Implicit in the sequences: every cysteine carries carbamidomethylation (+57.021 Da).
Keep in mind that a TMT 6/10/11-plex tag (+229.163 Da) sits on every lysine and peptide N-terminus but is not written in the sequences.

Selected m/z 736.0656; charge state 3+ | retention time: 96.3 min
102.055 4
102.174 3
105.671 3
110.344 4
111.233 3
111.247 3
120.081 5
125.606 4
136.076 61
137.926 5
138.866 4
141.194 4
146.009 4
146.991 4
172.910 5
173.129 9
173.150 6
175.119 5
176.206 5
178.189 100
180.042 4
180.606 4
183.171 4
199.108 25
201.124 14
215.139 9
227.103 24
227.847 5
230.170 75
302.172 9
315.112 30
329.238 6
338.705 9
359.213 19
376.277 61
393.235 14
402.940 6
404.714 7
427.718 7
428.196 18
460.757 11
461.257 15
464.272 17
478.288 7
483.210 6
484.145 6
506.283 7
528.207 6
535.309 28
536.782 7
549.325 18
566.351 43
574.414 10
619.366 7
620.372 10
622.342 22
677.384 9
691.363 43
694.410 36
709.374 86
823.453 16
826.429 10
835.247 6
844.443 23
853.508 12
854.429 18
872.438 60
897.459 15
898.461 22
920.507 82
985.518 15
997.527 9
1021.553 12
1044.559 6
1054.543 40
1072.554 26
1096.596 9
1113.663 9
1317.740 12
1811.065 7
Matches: {"YAASSYLSLTPEQW(+3.99)K": "90%"}
Elemental formula: C96[13C]8H158N20[15N]2O30
Precursor mass error: +1.2 ppm
Precursor neutral mass: 2205.175 Da
Assigned peaks: 102.06 imm(E) | 136.08 imm(Y) | 173.13 int(LS-CO) | 199.11 int(TP) | 201.12 int(LS) | 215.14 int(LT) | 227.10 int(PE) | 230.17 intact tag | 302.17 int(SLT) | 376.28 y1 | 393.24 b1 | 460.76 y5^2+ | 464.27 b2 | 535.31 b3 | 549.33 y2-NH3 | 566.35 y2 | 622.34 b4 | 677.38 y3-NH3 | 691.36 b5-H2O | 694.41 y3 | 709.37 b5 | 823.45 y4 | 844.44 a6 | 854.43 b6-H2O | 872.44 b6 | 920.51 y5 | 985.52 b7 | 1021.55 y6 | 1044.56 a8 | 1054.54 b8-H2O | 1072.55 b8 | 1317.74 y9-NH3

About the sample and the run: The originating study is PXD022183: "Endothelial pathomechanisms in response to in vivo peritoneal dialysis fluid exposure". Sample source (organism): Homo sapiens. enzyme=trypsin. The peptide ions were fragmented by HCD; the mass spectrometer was Q Exactive.